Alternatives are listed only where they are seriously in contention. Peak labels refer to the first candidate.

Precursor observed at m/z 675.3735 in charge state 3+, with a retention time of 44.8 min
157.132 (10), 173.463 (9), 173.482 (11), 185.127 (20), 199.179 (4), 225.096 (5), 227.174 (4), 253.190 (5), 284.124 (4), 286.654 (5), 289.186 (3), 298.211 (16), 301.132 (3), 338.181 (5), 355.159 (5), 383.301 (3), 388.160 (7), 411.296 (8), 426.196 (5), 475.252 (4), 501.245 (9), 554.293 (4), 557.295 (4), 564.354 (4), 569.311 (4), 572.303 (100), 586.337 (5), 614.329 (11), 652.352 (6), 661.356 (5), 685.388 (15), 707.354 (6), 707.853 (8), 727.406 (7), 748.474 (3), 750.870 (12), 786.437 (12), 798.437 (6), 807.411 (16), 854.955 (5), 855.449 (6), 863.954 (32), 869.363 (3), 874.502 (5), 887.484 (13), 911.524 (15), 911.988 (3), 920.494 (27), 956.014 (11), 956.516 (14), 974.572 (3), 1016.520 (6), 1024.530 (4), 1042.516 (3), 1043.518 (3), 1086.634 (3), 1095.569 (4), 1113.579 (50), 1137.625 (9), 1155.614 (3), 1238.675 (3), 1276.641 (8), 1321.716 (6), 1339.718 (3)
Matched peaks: a2 (157.132) | b2 (185.127) | int IL-CO (199.179) | int SH (225.096) | int IL (227.174) | int PGE (284.124) | y6++ (286.654) | y3 (289.186) | b3 (298.211) | int HY (301.132) | int ISH (338.181) | int PGEA (355.159) | a4 (383.301) | int SHY (388.160) | b4 (411.296) | int PGEAA (426.196) | y5 (475.252) | int ISHY (501.245) | y6-H2O (554.293) | y11++ (557.295) | b10++ (569.311) | y6 (572.303) | b12-H2O++ (661.356) | y7 (685.388) | y13++ (707.354) | y13++ isotope (707.853) | b7 (748.474) | y14++ (750.870) | y8 (786.437) | y15++ (807.411) | y16-H2O++ (854.955) | y16-NH3++ (855.449) | y16++ (863.954) | y9 (887.484) | b8 (911.524) | y17-NH3++ (911.988) | y17++ (920.494) | y18++ (956.014) | y18++ isotope (956.516) | y10 (1016.520) | y11-H2O (1095.569) | y11 (1113.579) | b10 (1137.625) | b11 (1238.675) | y12 (1276.641) | b12-H2O (1321.716) | b12 (1339.718)
Rank 1: LAILISHYPETTLPGEAAK (prob. 0.99)
Modifications: none; Precursor error: -0.2 ppm; Matched intensity: 85%; Bonds covered: 15 of 18; Protein: Profilin (cdc3, B6K8A4); Precursor neutral mass: 2023.099 Da

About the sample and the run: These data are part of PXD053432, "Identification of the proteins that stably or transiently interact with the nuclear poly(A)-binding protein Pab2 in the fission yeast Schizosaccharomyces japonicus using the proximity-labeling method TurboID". Sample species: Schizosaccharomyces japonicus. Enzyme: trypsin. MS2 spectra: HCD, acquired on Orbitrap Fusion.